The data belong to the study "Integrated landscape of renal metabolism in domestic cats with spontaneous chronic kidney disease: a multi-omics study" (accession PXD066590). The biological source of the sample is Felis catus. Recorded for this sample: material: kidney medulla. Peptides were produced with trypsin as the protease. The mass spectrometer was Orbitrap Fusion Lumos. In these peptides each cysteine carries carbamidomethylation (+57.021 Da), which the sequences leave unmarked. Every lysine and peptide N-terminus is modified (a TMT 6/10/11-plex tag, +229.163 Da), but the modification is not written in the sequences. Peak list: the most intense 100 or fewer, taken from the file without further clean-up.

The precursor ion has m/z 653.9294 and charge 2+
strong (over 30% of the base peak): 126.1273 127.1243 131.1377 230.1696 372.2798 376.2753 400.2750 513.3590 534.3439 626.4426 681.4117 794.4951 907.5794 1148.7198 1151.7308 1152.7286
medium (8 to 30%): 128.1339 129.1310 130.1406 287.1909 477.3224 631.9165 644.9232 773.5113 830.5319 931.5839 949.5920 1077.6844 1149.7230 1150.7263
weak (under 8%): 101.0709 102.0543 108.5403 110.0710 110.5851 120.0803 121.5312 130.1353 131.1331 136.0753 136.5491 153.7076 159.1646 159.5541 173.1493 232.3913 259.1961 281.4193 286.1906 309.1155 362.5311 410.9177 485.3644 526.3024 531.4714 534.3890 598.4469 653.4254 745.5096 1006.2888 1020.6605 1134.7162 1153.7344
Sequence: GILLFGTK
Assignment confidence: 0.99
Explained intensity: 71%
Bonds covered: 7 of 7
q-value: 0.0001
Source protein: Very long-chain specific acyl-CoA dehydrogenase, mitochondrial (ACADVL, A0ABI7XNW4)
Location: 188-195
Protein's organism: Felis catus
Order taken from the database: none
Peaks accounted for: y1 = 376.28, y2 = 477.32, y3 = 534.34, y4 = 681.41, y5 = 794.50, y6 = 907.58, y7 = 1020.66, b1 = 287.19, b2 = 400.28, b3 = 513.36, b4 = 626.44, b5 = 773.51, b6 = 830.53, b7 = 931.58, a1 = 259.20, a2 = 372.28, a3 = 485.36, a4 = 598.45, prec-H2O(2+) = 644.92, imm(F) = 120.08, tag ion = 230.17, reporter ion = 126.13, reporter ion = 127.12, reporter ion = 128.13, reporter ion = 129.13, reporter ion = 130.14, reporter ion = 130.14, reporter ion = 131.13, reporter ion = 131.14